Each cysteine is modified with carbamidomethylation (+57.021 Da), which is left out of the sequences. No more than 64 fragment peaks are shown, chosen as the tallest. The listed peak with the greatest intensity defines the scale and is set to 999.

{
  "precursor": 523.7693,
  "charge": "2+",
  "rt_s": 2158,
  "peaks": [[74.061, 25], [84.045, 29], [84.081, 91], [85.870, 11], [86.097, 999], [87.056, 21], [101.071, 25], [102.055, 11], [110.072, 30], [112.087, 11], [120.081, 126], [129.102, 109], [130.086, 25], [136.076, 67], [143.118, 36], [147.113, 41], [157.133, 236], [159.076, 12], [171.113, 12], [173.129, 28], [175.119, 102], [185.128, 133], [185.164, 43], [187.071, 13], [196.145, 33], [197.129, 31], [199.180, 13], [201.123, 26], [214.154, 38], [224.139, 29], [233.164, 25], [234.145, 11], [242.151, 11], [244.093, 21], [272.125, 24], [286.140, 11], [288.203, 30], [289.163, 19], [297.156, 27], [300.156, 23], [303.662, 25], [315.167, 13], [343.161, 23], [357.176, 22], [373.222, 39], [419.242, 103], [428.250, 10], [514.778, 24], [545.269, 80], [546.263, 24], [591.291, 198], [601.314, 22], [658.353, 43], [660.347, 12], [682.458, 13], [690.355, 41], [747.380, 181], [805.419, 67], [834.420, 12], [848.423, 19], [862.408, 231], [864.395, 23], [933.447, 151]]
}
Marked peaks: 175.119 y1; 419.242 y3; 591.291 y5; 690.355 y6; 747.380 y7; 862.408 y8; 933.447 y9; 185.128 b2; 300.156 b3; 357.176 b4; 157.133 a2; 159.076 internal AD-CO; 187.071 internal AD; 244.093 internal ADG; 272.125 internal DGV; 286.140 internal GDI; 343.161 internal ADGV; 86.097 Imm-L/I; 112.087 Imm-R-NH3
Suggested sequence: IADGVGDIMR
Estimated confidence: 70%
Not ruled out: IADGVGDLMR, 30%
Leucine and isoleucine cannot be told apart here.

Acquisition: Organism(s): Burkholderia sp. H5.7(2011). Sample details: strain: SRS-46; genome: SAMN08567954; material: cells; treatment: uranyl nitrate; dose: 1000 µM uranium; time: 1 day; medium: 4 M medium with 0.04% yeast extract. The proteins had been digested by trypsin. Recorded on Q Exactive.